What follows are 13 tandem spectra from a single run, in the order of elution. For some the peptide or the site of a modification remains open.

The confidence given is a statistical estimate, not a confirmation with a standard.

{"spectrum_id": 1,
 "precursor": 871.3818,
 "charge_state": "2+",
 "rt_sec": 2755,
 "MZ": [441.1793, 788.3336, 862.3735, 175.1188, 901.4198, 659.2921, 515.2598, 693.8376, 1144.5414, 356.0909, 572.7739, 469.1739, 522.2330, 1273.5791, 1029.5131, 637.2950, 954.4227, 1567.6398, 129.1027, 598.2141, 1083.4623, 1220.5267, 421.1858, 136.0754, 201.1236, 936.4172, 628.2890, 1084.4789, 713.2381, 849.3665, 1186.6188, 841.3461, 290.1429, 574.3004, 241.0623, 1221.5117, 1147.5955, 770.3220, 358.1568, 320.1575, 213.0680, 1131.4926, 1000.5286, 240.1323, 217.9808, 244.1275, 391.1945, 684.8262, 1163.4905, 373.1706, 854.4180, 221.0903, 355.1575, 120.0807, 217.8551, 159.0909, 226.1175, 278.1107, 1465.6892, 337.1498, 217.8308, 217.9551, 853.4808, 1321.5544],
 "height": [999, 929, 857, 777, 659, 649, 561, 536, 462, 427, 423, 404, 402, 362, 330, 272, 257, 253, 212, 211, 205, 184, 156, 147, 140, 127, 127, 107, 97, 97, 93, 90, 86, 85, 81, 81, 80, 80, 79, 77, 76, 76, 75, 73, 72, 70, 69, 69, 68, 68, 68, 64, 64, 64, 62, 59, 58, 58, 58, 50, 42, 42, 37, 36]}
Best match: C(pyrocam)PDIEDKIEHTMDR
Confidence: 75%
Measured neutral mass: 1740.749 Da
Fragment annotation:
y1 175.1188
a2 213.0680
b2 241.0623
int DK 244.1275
y2 290.1429
b3 356.0909
int EDK 373.1706
y3 421.1858
a4 441.1793
b4 469.1739
y8++ 515.2598
y4 522.2330
y9++ 572.7739
b5 598.2141
y10-H2O++ 628.2890
y10++ 637.2950
y5 659.2921
y11-H2O++ 684.8262
y11++ 693.8376
b6 713.2381
y6-H2O 770.3220
y6 788.3336
b7 841.3461
precursor-H2O++ 862.3735
y7 901.4198
b8-H2O 936.4172
b8 954.4227
y8 1029.5131
b9 1083.4623
y9 1144.5414
b10 1220.5267
y10 1273.5791
b13 1567.6398

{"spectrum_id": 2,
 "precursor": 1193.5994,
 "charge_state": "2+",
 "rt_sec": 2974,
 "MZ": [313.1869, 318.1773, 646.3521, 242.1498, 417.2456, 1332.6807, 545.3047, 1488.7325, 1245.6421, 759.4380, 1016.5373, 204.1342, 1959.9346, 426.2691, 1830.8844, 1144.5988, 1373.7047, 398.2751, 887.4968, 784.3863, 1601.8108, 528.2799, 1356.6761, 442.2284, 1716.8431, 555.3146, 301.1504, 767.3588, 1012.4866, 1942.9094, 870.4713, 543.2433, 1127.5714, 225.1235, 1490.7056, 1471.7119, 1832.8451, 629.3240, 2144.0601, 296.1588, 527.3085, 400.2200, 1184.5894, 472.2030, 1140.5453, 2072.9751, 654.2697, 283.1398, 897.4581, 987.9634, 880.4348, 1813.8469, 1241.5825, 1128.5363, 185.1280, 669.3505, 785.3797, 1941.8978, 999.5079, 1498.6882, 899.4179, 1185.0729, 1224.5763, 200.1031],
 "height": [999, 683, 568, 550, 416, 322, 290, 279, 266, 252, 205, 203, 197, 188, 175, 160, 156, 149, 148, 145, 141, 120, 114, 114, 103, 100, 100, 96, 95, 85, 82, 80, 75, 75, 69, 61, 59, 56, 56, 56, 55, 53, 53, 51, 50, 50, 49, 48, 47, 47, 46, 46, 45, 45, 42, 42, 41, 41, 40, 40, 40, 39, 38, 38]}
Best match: IQAIENDLDQTQEQLTQVNGK at M+1
Confidence: 99%
Modifications: none
Explained intensity: 89%
Measured neutral mass: 2385.184 Da (M+1 peak)
Fragment annotation:
int AI 185.1280
int QA 200.1031
y2 204.1342
b2-NH3 225.1235
b2 242.1498
b3-NH3 296.1588
y3-NH3 301.1504
b3 313.1869
y3 318.1773
a4 398.2751
y4-NH3 400.2200
y4 417.2456
b4 426.2691
int QAIE 442.2284
int IEND 472.2030
y5-NH3 528.2799
y5 545.3047
b5 555.3146
y6-NH3 629.3240
y6 646.3521
b6 669.3505
y7 759.4380
b7-NH3 767.3588
b7 784.3863
y8-NH3 870.4713
b8-NH3 880.4348
y8 887.4968
b8 897.4581
y9-NH3 999.5079
b9 1012.4866
y9 1016.5373
y10-NH3 1127.5714
b10 1140.5453
y10 1144.5988
precursor-NH3++ 1184.5894
b11-NH3 1224.5763
y11 1245.6421
y12-NH3 1356.6761
y12 1373.7047
y13-NH3 1471.7119
y13 1488.7325
b13 1498.6882
y14 1601.8108
y15 1716.8431
y16-NH3 1813.8469
y16 1830.8844
y17-H2O 1941.8978
y17-NH3 1942.9094
y17 1959.9346
y19 2144.0601

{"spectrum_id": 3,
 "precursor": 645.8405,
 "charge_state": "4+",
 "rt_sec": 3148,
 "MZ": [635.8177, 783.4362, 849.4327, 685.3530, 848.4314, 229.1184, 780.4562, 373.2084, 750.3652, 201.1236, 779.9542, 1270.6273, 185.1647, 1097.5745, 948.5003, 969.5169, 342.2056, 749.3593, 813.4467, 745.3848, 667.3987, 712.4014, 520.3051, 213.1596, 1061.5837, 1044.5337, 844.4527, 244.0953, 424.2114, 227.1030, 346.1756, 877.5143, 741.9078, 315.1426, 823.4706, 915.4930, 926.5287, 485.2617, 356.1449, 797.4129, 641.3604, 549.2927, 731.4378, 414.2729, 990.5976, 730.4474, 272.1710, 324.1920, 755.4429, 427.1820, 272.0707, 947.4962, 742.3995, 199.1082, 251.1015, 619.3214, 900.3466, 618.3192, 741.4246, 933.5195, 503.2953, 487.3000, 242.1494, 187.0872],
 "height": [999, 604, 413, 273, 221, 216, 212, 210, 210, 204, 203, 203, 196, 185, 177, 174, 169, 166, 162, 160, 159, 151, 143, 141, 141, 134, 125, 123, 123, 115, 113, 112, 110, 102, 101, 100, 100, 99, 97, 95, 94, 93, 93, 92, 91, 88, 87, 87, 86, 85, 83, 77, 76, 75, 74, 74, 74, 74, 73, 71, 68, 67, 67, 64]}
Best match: IRELEAAWQIVPEEAVEESKPR at M+1
Confidence: 99%
Modifications: none
Explained intensity: 53%
Measured neutral mass: 2579.333 Da (M+1 peak)
Fragment annotation:
int IV-CO 185.1647
int PE-CO 199.1082
int VE-CO 201.1236
int IV 213.1596
int PE 227.1030
int VE 229.1184
int QI 242.1494
y2 272.1710
int WQ 315.1426
int PEE 356.1449
y11+++ 424.2114
int PEEA 427.1820
b8++ 485.2617
y4 487.3000
b9++ 549.2927
y11++ 635.8177
b5 641.3604
y12++ 685.3530
b6 712.4014
y6 745.3848
a7 755.4429
b7 783.4362
y14-NH3++ 797.4129
y7 844.4527
y8 915.4930
b8 969.5169
y9 1044.5337
b9 1097.5745
y11 1270.6273

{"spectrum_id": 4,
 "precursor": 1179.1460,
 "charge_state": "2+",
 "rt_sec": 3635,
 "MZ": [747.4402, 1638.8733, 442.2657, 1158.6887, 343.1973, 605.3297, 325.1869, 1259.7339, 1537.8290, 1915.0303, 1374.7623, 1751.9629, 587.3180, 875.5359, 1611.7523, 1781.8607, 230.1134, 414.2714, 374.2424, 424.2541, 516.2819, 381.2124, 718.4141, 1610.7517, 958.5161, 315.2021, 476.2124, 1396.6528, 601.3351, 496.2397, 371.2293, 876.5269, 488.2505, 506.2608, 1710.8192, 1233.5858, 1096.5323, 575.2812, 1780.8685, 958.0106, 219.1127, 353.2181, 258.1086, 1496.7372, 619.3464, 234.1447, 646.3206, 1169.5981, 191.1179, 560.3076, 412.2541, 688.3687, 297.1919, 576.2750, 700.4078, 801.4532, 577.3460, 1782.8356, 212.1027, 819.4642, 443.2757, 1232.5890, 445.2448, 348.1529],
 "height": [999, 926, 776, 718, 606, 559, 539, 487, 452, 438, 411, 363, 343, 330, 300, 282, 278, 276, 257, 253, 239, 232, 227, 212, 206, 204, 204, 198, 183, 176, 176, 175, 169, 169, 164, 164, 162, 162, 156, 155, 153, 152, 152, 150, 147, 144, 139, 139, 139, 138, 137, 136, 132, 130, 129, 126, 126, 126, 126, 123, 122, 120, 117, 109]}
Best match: AASLVYITYDTPSVKPYINIK at M+1
Confidence: 99%
Modifications: none
Explained intensity: 66%
Measured neutral mass: 2356.277 Da (M+1 peak)
Fragment annotation:
b3-H2O 212.1027
b3 230.1134
a4 315.2021
b4-H2O 325.1869
b4 343.1973
int ASLV 371.2293
y3 374.2424
int PSVK 412.2541
a5 414.2714
b5-H2O 424.2541
b5 442.2657
int PYIN 488.2505
b6-H2O 587.3180
int PYINI 601.3351
b6 605.3297
b7-H2O 700.4078
b7 718.4141
y6 747.4402
b8-H2O 801.4532
b8 819.4642
y7 875.5359
y16++ 958.0106
y16++ M+1 958.5161
y10 1158.6887
y11 1259.7339
y12 1374.7623
y13 1537.8290
y14 1638.8733
y15 1751.9629
y16 1915.0303

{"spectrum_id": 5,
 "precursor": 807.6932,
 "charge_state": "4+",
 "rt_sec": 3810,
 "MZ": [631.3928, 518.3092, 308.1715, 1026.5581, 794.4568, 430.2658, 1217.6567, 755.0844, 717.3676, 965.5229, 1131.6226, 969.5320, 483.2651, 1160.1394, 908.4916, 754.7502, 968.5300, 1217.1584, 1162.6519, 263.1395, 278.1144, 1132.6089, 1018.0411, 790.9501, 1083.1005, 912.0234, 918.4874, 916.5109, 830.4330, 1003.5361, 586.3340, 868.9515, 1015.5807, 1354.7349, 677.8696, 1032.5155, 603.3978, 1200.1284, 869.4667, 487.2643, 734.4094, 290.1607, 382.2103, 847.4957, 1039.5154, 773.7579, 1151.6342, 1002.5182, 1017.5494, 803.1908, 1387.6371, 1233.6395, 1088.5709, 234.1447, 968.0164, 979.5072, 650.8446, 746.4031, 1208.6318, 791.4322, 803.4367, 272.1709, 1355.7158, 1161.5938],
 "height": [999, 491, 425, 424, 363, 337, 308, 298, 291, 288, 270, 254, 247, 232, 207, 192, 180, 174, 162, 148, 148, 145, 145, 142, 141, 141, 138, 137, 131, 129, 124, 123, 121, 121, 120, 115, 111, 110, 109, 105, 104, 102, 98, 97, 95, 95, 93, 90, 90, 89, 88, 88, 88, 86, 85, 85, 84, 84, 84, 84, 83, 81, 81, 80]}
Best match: HGIPLLYNGPLNDELILHTLTTNKEPVSK at M+1
Confidence: 99%
Modifications: none
Explained intensity: 70%
Measured neutral mass: 3226.744 Da (M+1 peak)
Fragment annotation:
y2 234.1447
int YN 278.1144
b3-H2O 290.1607
b3 308.1715
int NGPL 382.2103
y4 430.2658
b9++ 483.2651
b5 518.3092
a6 603.3978
b6 631.3928
y12++ 677.8696
y13++ 734.4094
y20+++ 754.7502
y20+++ M+1 755.0844
y21+++ 773.7579
y14++ 790.9501
b7 794.4568
precursor-NH3++++ 803.1908
precursor-NH3++++ M+1 803.4367
y15++ 847.4957
b8 908.4916
y16++ 912.0234
b9 965.5229
y17++ 969.5320
y9 1003.5361
y18-H2O++ 1017.5494
y18-NH3++ 1018.0411
y18++ 1026.5581
y19++ 1083.1005
y20++ 1131.6226
y21++ 1160.1394
y22-NH3++ 1208.6318
y22++ 1217.1584
y22++ M+1 1217.6567
y12 1354.7349

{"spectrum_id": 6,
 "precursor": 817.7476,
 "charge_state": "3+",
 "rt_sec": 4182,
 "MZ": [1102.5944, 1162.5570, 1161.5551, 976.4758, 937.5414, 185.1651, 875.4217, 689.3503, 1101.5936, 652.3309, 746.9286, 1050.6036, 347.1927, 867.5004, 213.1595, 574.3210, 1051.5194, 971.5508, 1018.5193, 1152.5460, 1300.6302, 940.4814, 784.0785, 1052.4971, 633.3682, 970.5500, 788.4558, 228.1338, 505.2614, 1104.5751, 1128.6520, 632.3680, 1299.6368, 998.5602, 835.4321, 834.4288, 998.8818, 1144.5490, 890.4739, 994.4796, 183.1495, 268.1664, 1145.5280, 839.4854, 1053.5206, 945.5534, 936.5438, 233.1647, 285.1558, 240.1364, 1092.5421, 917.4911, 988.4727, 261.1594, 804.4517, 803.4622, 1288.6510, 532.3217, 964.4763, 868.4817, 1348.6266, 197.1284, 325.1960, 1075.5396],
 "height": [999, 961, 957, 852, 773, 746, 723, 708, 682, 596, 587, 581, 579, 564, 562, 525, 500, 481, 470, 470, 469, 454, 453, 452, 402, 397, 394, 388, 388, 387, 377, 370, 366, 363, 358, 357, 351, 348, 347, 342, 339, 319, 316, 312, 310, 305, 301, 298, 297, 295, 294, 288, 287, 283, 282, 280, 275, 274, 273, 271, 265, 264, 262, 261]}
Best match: GPIPAHLLGNMWGQTWDNIAEK at M+3
Confidence: 90%
Modifications: none
Explained intensity: 33%
Measured neutral mass: 2450.221 Da (M+3 peak)
Fragment annotation:
b3 268.1664
int LGN 285.1558
y3 347.1927
int PAHLL 532.3217
y5 574.3210
y6 689.3503
y7 875.4217
b10 970.5500
b10 M+1 971.5508
y8 976.4758
b19++ 1051.5194
b11 1101.5936
b11 M+1 1102.5944
y10 1161.5551
y10 M+1 1162.5570

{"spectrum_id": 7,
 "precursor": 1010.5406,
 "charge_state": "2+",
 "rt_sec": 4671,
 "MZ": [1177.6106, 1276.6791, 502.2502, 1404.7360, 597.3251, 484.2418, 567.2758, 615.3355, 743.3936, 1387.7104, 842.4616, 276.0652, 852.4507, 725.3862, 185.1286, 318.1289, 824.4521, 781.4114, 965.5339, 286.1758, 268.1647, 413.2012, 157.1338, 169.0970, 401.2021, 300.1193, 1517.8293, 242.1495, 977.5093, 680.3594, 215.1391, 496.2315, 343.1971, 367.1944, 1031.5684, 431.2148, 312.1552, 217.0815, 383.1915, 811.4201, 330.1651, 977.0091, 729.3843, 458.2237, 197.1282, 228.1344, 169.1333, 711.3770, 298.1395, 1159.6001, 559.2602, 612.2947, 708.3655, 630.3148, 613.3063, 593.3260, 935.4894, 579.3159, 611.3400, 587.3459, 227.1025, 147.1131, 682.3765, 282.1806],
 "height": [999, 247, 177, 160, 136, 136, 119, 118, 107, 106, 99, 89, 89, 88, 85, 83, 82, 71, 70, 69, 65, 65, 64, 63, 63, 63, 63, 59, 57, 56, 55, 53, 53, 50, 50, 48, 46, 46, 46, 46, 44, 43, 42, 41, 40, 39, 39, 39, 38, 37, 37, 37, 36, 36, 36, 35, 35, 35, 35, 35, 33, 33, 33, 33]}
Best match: ALTDTLQVPDIATLAEGYK at M+1
Confidence: 99%
Modifications: none
Explained intensity: 80%
Measured neutral mass: 2019.067 Da (M+1 peak)
Fragment annotation:
y1 147.1131
a2 157.1338
int VP-CO 169.1333
b2 185.1286
int VP 197.1282
int LT 215.1391
int TD 217.0815
int QV 228.1344
int LQ 242.1495
b3-H2O 268.1647
b3 286.1758
int TDT-H2O 300.1193
int VPD 312.1552
int TDT 318.1289
int LTD 330.1651
int TLQ 343.1971
y3 367.1944
b4-H2O 383.1915
b4 401.2021
int LTDT 431.2148
int DTLQ 458.2237
b5-H2O 484.2418
b5 502.2502
y5 567.2758
b6-H2O 597.3251
int PDIATL 611.3400
b6 615.3355
y6 680.3594
b7-H2O 725.3862
b7 743.3936
y7 781.4114
b8-H2O 824.4521
b8 842.4616
y8 852.4507
y9 965.5339
y11-H2O 1159.6001
y11 1177.6106
y12 1276.6791
y13-NH3 1387.7104
y13 1404.7360
y14 1517.8293

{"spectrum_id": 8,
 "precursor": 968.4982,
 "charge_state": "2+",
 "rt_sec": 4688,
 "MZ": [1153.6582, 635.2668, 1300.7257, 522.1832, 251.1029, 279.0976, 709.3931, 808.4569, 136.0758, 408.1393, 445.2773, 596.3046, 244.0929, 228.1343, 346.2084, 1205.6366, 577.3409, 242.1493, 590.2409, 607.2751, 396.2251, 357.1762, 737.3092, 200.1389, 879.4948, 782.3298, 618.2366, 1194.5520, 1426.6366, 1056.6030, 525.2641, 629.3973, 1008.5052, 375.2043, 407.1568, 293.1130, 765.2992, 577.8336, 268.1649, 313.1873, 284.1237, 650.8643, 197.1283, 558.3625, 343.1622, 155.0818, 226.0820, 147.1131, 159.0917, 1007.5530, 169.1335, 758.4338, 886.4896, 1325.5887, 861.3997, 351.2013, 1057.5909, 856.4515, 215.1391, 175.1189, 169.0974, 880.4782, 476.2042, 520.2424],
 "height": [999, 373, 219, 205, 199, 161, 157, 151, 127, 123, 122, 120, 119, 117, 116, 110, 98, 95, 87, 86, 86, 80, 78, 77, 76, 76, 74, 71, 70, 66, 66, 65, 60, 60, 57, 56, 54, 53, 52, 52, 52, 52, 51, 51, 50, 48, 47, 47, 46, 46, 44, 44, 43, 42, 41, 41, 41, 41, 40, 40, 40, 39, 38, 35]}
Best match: DYENLFPGLQEAIVAQK at M+1
Confidence: 99%
Modifications: none
Explained intensity: 70%
Measured neutral mass: 1934.982 Da (M+1 peak)
Fragment annotation:
imm. Y 136.0758
y1 147.1131
int PG 155.0818
int NL-CO 200.1389
int EN-H2O 226.0820
int NL 228.1343
int LQ 242.1493
int EN 244.0929
a2 251.1029
int PGL 268.1649
b2 279.0976
int YE 293.1130
y3 346.2084
int ENL 357.1762
int NLF 375.2043
int PGLQ 396.2251
int YEN 407.1568
b3 408.1393
y4 445.2773
int YENL 520.2424
b4 522.1832
int PGLQE 525.2641
y5 558.3625
int PGLQEA 596.3046
a5 607.2751
b5-NH3 618.2366
y6 629.3973
b5 635.2668
y12++ 650.8643
y7 758.4338
b6 782.3298
y10 1056.6030
y11 1153.6582
y12 1300.7257

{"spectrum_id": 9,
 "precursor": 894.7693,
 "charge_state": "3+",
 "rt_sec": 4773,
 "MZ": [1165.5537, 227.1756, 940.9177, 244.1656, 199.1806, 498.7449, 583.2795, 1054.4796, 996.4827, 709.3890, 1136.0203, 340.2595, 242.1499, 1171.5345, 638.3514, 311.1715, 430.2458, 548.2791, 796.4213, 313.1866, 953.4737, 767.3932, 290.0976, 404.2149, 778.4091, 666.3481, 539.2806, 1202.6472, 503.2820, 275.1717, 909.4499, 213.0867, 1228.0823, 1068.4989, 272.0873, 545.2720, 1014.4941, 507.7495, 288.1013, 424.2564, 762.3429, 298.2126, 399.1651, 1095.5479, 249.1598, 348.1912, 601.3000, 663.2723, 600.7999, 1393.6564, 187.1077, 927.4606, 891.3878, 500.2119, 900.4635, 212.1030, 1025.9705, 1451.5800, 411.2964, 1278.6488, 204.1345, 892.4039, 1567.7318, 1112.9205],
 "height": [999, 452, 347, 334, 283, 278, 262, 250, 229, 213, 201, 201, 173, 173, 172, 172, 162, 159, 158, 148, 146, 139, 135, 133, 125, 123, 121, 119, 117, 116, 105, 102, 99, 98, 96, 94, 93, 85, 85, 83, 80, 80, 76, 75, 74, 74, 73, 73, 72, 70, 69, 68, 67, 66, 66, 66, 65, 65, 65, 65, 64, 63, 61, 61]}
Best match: NPVIDVASMSVSSDIPDWTYVEAGK at M+2
Confidence: 95%
Competing matches: PNVIDVASMSVSSDIPDWTYVEAGK at M+2 (5%)
Two adjacent residues could be the other way round.
Modifications: none
Explained intensity: 51%
Measured neutral mass: 2681.286 Da (M+2 peak)
Fragment annotation under the best match:
y2-NH3 187.1077
y2 204.1345
b2 212.1030
int PD 213.0867
int SSD-H2O 272.0873
y3 275.1717
int SSD 290.0976
b3 311.1715
int PDW 399.1651
y4 404.2149
b4 424.2564
int PDWT 500.2119
y5 503.2820
b5 539.2806
y10++ 583.2795
b6 638.3514
y6 666.3481
b7 709.3890
int PDWTYV 762.3429
y7 767.3932
b8-H2O 778.4091
b8 796.4213
b9-H2O 909.4499
b9 927.4606
y8 953.4737
b10-H2O 996.4827
b10 1014.4941
y9 1068.4989
b11-H2O 1095.5479
y10 1165.5537
y11 1278.6488
y12 1393.6564
y14 1567.7318

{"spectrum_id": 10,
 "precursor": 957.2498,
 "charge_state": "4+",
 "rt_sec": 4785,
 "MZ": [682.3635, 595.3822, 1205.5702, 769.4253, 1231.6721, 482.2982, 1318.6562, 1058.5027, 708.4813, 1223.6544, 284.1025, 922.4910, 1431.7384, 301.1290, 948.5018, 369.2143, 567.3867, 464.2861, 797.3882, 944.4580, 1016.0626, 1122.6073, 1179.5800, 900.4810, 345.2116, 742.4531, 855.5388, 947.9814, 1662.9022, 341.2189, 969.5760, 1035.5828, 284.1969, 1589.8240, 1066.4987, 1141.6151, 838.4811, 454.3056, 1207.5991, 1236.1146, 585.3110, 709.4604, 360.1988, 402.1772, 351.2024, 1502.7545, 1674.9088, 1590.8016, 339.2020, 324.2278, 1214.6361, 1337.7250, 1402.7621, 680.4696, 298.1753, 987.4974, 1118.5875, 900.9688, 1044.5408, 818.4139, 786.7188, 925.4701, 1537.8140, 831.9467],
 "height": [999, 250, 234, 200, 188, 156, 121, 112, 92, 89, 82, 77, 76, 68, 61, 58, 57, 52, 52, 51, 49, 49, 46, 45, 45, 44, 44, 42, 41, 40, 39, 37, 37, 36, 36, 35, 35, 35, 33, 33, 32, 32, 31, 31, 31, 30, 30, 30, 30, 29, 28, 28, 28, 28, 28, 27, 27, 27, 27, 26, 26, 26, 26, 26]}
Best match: WNTLSSTLGQLHSWTVHEAPQLLTSIDVYSITPK at M+3
Confidence: 60%
Measured neutral mass: 3824.970 Da (M+3 peak)
Fragment annotation:
b2-NH3 284.1025
b2 301.1290
y3 345.2116
b3 402.1772
b14-H2O++ 797.3882
y8 922.4910
y9 1035.5828
b19-NH3++ 1066.4987
y10 1122.6073
y11 1223.6544
y15 1674.9088

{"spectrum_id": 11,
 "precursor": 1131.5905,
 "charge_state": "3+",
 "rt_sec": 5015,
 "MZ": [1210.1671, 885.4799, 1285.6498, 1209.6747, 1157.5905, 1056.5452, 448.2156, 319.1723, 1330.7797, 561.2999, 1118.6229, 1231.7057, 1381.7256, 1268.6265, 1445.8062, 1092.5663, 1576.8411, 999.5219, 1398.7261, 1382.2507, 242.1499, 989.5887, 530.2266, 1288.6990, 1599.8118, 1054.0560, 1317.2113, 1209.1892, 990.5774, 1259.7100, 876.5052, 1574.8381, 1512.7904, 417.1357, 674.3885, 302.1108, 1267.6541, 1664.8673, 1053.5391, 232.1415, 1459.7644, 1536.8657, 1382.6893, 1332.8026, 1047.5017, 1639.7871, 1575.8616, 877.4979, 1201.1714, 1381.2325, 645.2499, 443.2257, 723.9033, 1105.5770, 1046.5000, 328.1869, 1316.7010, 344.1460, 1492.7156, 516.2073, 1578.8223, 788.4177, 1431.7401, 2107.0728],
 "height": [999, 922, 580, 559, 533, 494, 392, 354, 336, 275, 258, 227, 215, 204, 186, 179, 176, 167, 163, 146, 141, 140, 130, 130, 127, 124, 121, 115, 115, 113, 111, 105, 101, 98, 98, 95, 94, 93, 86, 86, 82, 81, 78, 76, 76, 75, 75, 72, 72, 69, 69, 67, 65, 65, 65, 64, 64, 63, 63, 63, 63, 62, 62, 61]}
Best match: GIAVGIDHLLELVDMSQSNIQTGNPNLLESGR at M+2
Confidence: 95%
Modifications: none
Explained intensity: 56%
Measured neutral mass: 3391.750 Da (M+2 peak)
Fragment annotation:
y2 232.1415
b3 242.1499
y3 319.1723
int LVD 328.1869
int QSNI 443.2257
y4 448.2156
y5 561.2999
y6 674.3885
y8 885.4799
b10 989.5887
y9 999.5219
b20++ 1053.5391
y10 1056.5452
b11 1118.6229
y11 1157.5905
b12 1231.7057
y12-H2O 1267.6541
y12-NH3 1268.6265
y12 1285.6498
b13 1330.7797
y13 1398.7261
b14 1445.8062
y14 1512.7904
b15 1576.8411
y15 1599.8118

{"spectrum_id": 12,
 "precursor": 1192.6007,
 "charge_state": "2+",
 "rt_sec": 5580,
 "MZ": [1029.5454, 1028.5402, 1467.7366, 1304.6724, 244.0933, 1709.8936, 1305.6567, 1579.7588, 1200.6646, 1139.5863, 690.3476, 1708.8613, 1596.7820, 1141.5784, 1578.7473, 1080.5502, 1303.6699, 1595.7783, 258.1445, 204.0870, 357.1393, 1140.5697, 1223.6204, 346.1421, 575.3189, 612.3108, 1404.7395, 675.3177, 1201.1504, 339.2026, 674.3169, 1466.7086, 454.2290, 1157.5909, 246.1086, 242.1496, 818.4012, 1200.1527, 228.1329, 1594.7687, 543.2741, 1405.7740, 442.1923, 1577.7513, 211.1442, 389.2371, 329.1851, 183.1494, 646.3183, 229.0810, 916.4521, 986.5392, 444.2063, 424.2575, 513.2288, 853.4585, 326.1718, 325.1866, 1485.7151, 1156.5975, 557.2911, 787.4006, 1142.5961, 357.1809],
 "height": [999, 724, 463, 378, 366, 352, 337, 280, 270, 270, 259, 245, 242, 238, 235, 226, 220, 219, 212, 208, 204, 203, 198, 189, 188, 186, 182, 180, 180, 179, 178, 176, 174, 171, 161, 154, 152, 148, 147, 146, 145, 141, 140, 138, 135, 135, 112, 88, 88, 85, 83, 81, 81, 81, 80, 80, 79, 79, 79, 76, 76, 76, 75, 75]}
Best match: VMDASGLLQYFQPLQDWLEK at M+3
Confidence: 50%
Competing matches: VMDASGLLQ(deam)YFQPLQDWLEK at M+2 (50%)
A deamidated peptide is hard to tell from a heavier isotope of the unmodified one.
Measured neutral mass: 2383.187 Da (M+3 peak)
Fragment annotation under the best match:
y2-H2O 258.1445
int QPL 339.2026
b3 346.1421
y3 389.2371
int PLQD 454.2290
y4 575.3189
a7 646.3183
b7 674.3169
b7 M+1 675.3177
y5 690.3476
b8 787.4006
y6 818.4012
y8 1028.5402
y8 M+1 1029.5454
y9-NH3 1139.5863
y9 1156.5975
y9 M+1 1157.5909
y10 1303.6699
y10 M+1 1304.6724
y11 1466.7086
y12-NH3 1577.7513
y12-NH3 M+1 1578.7473
y12-NH3 M+2 1579.7588
y12 1594.7687
y12 M+1 1595.7783
y12 M+2 1596.7820

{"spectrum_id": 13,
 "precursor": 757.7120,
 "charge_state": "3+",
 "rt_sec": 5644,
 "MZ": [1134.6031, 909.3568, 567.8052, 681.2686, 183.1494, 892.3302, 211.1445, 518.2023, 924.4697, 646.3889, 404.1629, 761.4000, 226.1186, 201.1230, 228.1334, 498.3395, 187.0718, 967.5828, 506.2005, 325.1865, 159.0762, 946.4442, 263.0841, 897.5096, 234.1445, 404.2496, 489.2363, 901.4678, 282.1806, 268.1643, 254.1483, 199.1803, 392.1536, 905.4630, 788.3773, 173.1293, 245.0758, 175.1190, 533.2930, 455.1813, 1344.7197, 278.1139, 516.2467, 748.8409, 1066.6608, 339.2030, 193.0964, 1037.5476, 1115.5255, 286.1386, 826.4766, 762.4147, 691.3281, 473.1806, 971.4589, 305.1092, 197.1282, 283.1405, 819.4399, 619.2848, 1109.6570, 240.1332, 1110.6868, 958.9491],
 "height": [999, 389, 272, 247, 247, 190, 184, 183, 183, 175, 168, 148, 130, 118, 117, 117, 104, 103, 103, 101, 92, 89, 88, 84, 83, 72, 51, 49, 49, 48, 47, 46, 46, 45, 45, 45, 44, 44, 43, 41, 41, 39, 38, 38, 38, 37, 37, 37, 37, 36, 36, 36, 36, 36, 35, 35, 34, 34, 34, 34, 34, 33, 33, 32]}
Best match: C(cam)FLNYNNPLPLYDIEGISK at M+1
Confidence: 99%
Modifications: carbamidomethylation on C1
Explained intensity: 62%
Measured neutral mass: 2270.114 Da (M+1 peak)
Fragment annotation:
int EG-CO 159.0762
int IS-CO 173.1293
int PL-CO 183.1494
int EG 187.0718
int IS 201.1230
int PL 211.1445
int LN 228.1334
y2 234.1445
int NY 278.1139
int NPL 325.1865
int NYN 392.1536
y4 404.2496
int PLYD 489.2363
int NYNN 506.2005
b4-NH3 518.2023
y5 533.2930
y10++ 567.8052
b5-NH3 681.2686
y7 761.4000
b7-NH3 909.3568
y8 924.4697
y9 1037.5476
y10 1134.6031

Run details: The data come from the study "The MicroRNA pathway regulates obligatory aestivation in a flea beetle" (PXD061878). The sample was obtained from Psylliodes chrysocephalus. Whole bodies of four females pooled, urea/thiourea extraction, chloroform/methanol precipitation, trypsin digestion in RapiGest, C18 StageTip cleanup; nano-LC reversed phase on Q Exactive HF, data-dependent top-10 HCD, label-free quantification in MaxQuant. Experimental condition: material: whole body, adult females (pool of 4). Protease: trypsin. MS2 fragmentation method: HCD.